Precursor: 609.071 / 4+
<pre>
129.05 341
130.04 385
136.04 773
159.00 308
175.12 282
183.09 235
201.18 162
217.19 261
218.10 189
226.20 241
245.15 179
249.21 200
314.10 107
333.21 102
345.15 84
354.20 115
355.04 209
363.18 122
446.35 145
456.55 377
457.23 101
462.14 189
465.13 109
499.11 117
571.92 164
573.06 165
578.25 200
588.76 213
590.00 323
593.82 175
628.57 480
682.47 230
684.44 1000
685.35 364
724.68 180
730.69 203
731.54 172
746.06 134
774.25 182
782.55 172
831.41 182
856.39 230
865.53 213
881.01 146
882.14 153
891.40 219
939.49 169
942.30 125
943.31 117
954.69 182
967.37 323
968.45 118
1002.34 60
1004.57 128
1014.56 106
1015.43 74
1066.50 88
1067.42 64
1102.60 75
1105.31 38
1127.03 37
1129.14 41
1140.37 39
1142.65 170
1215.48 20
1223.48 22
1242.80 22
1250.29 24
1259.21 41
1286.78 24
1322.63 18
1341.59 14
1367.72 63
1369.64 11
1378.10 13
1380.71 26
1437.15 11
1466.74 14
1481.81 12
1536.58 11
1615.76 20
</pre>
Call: IMDSFKNMVPQQALVIREGEK
Posterior probability: 99%
Theoretical neutral mass: 2432.2556 Da | Matched intensity: 38% | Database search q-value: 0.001 | From protein: Sodium/potassium-transporting ATPase subunit alpha-2 (Atp1a2, Q6PIE5) | Protein positions: 155-175 | Observed mass: 2432.255 Da | Order not shown by the fragments: D3-K6, N7-M8, P10-Q11, L14-R17, G19-K21
Assignments:
129.05: y1-H2O
130.04: y1-NH3
217.19: a2
245.15: b2
333.21: y3
456.55: y12 3+
462.14: y4
571.92: y10 2+
684.44: y12 2+
730.69: y19 3+
746.06: b13 2+
774.25: y20 3+
856.39: y15 2+
939.49: a8
967.37: b8
968.45: b8 isotope
1014.56: y9
1015.43: y9 isotope
1066.50: b9
1067.42: b9 isotope
1142.65: y10
1367.72: y12
1466.74: y13

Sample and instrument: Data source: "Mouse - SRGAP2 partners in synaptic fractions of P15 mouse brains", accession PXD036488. The sample comes from Mus musculus. Sample details: strain: Swiss; material: brain synaptic membrane fraction; time: postnatal day 15; extract: co-immunoprecipitation, on-bead tryptic digest. The enzyme used for digestion was trypsin. The mass spectrometer used was Orbitrap Fusion, with HCD as the fragmentation method. MS2 resolution: low (0.5 m/z tolerance).